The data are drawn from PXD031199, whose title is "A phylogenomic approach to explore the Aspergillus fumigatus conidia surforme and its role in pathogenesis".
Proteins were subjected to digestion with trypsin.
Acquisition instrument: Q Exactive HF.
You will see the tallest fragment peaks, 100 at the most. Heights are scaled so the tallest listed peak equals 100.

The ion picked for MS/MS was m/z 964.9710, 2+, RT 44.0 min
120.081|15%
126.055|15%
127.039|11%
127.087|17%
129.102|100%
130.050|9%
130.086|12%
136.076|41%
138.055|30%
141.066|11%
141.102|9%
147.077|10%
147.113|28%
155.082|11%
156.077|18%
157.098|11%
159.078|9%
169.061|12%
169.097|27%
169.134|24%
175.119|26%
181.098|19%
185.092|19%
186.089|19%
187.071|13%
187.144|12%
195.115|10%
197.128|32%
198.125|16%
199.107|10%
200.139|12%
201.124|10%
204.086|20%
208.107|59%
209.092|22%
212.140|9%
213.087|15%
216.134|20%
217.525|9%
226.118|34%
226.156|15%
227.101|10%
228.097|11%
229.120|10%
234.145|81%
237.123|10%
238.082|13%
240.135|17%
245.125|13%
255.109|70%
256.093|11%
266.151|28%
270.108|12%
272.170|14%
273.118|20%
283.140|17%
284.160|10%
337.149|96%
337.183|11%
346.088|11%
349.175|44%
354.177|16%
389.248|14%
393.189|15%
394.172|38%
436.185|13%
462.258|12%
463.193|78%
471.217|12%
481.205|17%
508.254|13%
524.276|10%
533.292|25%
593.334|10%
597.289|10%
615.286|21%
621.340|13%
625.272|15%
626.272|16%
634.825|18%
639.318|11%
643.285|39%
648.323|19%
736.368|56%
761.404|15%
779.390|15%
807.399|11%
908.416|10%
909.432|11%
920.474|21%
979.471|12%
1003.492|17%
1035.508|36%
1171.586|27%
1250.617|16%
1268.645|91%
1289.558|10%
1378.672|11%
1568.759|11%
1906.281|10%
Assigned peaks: 129.102: y1-18, 130.086: y1-17, 136.076: imm(Y), 147.113: y1, 198.125: a2, 208.107: b2-18, 209.092: b2-17, 216.134: y2-18, 226.118: b2, 234.145: y2, 240.135: int(PAA), 255.109: int(QGS-18), 266.151: int(PPA), 273.118: int(QGS), 283.140: int(PQG), 337.149: b3-17, 349.175: y3, 354.177: b3, 393.189: b4-18, 394.172: b4-17, 436.185: int(QGSY), 462.258: y4, 481.205: b5-17, 508.254: int(PPAAGN), 533.292: y5, 634.825: y13^2+, 643.285: b6-18, 648.323: y6, 761.404: y7, 779.390: y16-18^2+, 908.416: b9-18, 979.471: b10-18, 1003.492: y10, 1171.586: y12, 1250.617: y13-18, 1268.645: y13
Top hit: QPQGSYPPAAGNLDALDSK, low; alternatively QPQGSYPPAAGNLDAIDSK, low
Mass alone cannot separate the I and L versions.